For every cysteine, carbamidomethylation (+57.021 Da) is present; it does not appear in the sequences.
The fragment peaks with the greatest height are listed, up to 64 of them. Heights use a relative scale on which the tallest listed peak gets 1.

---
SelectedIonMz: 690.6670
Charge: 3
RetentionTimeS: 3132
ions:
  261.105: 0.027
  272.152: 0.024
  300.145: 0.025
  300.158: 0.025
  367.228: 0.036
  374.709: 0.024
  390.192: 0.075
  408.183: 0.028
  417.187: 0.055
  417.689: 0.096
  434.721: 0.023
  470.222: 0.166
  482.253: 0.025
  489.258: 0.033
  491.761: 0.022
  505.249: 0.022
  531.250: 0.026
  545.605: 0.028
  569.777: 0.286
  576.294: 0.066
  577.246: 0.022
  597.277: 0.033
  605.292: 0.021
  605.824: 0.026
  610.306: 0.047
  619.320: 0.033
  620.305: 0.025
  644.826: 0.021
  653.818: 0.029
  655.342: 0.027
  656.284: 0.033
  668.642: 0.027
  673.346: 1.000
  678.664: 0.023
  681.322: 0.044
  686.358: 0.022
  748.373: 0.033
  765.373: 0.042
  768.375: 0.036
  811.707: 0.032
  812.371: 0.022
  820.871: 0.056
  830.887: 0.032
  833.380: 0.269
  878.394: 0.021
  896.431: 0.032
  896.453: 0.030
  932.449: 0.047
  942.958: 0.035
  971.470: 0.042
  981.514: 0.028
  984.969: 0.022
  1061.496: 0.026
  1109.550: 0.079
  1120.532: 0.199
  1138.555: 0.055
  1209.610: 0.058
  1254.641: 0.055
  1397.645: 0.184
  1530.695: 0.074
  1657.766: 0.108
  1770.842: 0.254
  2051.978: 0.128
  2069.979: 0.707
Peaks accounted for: 300.158 -> b3, 390.192 -> y4, 408.183 -> y8-H2O++, 417.187 -> y8++, 470.222 -> int(PSVAD), 489.258 -> y5, 531.250 -> y10++, 569.777 -> b10++, 576.294 -> y6, 610.306 -> b11-H2O++, 619.320 -> b11++, 655.342 -> y7-H2O, 673.346 -> y7, 748.373 -> b7-NH3, 820.871 -> y15-NH3++, 833.380 -> y8, 896.431 -> b8, 932.449 -> y9, 1061.496 -> y10, 1120.532 -> b10-H2O, 1138.555 -> b10, 1397.645 -> b12, 1657.766 -> y15, 1770.842 -> y16
Putative IDs:
1. EGILQSHMLEVCPSVADGK: confident
Mods: only the fixed ones
Bonds covered: 10 of 18
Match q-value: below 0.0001
Residues the ladder does not order: E1-I3, Q5-M8, A16-K19

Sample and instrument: Protein cleavage by trypsin.